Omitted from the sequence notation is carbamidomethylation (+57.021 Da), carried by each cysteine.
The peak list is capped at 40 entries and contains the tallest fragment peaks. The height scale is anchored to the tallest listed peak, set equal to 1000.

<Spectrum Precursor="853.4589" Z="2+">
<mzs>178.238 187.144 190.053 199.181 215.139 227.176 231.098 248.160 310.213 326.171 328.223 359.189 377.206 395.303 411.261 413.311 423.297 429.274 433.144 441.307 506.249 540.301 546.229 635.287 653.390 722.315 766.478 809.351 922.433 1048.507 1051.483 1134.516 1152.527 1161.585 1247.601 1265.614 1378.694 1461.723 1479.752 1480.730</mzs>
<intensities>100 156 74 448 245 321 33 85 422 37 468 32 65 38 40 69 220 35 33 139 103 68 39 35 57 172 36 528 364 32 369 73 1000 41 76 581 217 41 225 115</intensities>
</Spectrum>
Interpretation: LITLLTEISSEEETK, 99%
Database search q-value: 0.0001
Protein: RNA helicase (LOC113498032, A0A7E5VZE9)
Position in protein: 393-407
Species: Trichoplusia ni
Fragment annotation: int IT-CO at 187.144 | a2 at 199.181 | int IT at 215.139 | b2 at 227.176 | int TE at 231.098 | y2 at 248.160 | b3-H2O at 310.213 | b3 at 328.223 | y3-H2O at 359.189 | y3 at 377.206 | a4 at 413.311 | b4-H2O at 423.297 | int TLLT at 429.274 | b4 at 441.307 | y4 at 506.249 | y5 at 635.287 | y6 at 722.315 | b7-H2O at 766.478 | y7 at 809.351 | y8 at 922.433 | y9 at 1051.483 | y10-H2O at 1134.516 | y10 at 1152.527 | y11-H2O at 1247.601 | y11 at 1265.614 | y12 at 1378.694 | y13-H2O at 1461.723 | y13 at 1479.752

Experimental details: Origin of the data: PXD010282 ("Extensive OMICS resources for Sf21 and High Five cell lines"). The study's record names Spodoptera frugiperda and Trichoplusia ni. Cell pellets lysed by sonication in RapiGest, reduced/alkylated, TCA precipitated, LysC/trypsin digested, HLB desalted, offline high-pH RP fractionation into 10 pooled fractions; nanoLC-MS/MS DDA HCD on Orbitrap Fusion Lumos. Recorded for this sample: strain: High Five; material: cells; extract: tryptic peptides, high pH reversed-phase prefractionated; method: MaxQuant Andromeda peak list, HCD FTMS. The proteins had been digested by trypsin. Processing: isotope clusters collapsed and converted to charge 1; other peaks left as measured.